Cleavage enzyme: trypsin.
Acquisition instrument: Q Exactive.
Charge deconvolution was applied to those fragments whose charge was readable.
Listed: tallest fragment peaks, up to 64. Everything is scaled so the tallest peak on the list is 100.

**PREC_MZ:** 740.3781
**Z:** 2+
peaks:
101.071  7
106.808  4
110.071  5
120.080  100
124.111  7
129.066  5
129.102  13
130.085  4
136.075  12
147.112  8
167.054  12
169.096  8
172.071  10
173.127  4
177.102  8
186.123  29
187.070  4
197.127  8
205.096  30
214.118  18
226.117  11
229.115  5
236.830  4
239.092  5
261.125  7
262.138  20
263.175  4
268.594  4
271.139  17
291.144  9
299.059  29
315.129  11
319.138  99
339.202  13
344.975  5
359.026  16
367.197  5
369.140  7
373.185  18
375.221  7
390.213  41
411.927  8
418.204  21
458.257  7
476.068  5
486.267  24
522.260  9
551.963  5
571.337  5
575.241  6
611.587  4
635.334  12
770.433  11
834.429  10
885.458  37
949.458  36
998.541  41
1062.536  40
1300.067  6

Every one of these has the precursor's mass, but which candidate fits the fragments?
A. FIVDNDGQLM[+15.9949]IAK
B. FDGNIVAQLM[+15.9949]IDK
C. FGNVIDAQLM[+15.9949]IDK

Best fit: C

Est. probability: 99%
Peak labels: 120.08 is immonium F, 319.14 is b3, 390.21 is a4, 998.54 is y9-CH4SO, 1062.54 is y9, 885.46 is y8-CH4SO, 949.46 is y8, 205.10 is b2, 186.12 is internal NV-CO, 418.20 is b4, 262.14 is y2, 214.12 is internal NV, 271.14 is internal GNV, 129.10 is y1-H2O, 635.33 is y5, 770.43 is y7-CH4SO, 315.13 is internal DAQ, 834.43 is y7, 172.07 is internal GN, 522.26 is y4, 291.14 is a3, 177.10 is a2, 147.11 is y1, 261.13 is internal LM[+15.9949], 375.22 is y3, 458.26 is y4-CH4SO, 101.07 is immonium Q, 571.34 is y5-CH4SO, 229.12 is internal ID, 130.09 is y1-NH3, 187.07 is internal DA